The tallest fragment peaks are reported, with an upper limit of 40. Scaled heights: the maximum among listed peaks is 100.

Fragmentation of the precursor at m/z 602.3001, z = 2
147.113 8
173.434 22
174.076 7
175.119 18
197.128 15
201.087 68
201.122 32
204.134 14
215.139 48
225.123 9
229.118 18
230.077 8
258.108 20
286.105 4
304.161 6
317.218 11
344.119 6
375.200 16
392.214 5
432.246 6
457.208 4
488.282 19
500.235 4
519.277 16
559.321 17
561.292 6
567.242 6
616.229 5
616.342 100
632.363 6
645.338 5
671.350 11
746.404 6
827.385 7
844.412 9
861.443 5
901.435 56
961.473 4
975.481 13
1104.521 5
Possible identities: {"VENDNISDIGK": "90%"}
PTMs: none; Formula: C49H82N14O21; Calculated monoisotopic mass: 1202.5779 Da; Error: +6.4 ppm; Matched intensity: 25%; Backbone bonds with an ion: 10 of 10; From protein: Phosphatase (CD630_25610, Q182P9); Location: 59-69; Order not fixed by the main ion series: none
Fragment annotation:
a2 201.122
b2 229.118
y5 519.277
y2 204.134
y9 975.481
y3 317.218
y8-NH3 844.412
y1 147.113
y7 746.404
y6 632.363
int(NDN) 344.119
y4 432.246
y10 1104.521
y8 861.443
int(NDNI) 457.208

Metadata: The sample derives from Clostridioides difficile 630. Cleaved with trypsin. MS2 spectra: HCD, acquired on Orbitrap Fusion.